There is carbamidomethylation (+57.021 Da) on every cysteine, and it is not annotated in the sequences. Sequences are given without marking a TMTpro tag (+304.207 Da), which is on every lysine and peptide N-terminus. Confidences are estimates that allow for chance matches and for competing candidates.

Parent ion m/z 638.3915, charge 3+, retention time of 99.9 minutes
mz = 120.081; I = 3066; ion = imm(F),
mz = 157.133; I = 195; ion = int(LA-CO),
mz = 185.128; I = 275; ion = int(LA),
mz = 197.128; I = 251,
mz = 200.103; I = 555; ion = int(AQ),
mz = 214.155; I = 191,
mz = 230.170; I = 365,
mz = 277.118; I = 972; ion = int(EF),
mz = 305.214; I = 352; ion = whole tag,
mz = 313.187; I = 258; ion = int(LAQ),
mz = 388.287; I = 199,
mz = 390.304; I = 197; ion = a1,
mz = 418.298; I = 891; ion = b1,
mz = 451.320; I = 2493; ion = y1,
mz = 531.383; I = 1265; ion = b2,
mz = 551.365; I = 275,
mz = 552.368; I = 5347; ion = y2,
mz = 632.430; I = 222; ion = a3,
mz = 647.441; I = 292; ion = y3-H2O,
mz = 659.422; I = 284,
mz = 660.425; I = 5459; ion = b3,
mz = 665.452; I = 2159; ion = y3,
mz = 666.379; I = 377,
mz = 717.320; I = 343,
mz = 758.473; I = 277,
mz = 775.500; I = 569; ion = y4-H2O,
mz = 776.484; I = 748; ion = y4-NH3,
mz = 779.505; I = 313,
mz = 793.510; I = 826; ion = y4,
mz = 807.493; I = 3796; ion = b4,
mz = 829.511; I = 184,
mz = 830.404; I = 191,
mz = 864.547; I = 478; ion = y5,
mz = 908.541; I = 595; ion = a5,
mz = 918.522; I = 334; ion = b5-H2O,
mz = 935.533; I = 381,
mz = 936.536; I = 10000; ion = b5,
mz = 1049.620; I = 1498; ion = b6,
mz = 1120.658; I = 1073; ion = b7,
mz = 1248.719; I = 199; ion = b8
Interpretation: LLEFELAQLTK
How sure: near certain
Mods: only the fixed ones
Monoisotopic mass: 1912.1530 Da
Precursor error: -0.2 ppm
Explained intensity: 92%
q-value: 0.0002
Source protein: Rho-associated protein kinase 1 (Rock1, Q63644)
Protein's organism: Rattus norvegicus
Observed mass: 1912.153 Da
Residues the ladder does not order: none

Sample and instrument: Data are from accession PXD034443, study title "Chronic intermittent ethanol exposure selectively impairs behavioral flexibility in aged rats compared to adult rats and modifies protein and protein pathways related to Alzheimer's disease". Sample species: Rattus norvegicus. Conditions of this sample: material: hippocampus; time: young adult (8 weeks old at start); tmt mix: ethanol gavage and water gavage rats; fraction: 12. The peptides come from proteins digested with trypsin. Analysis was carried out on Q Exactive HF.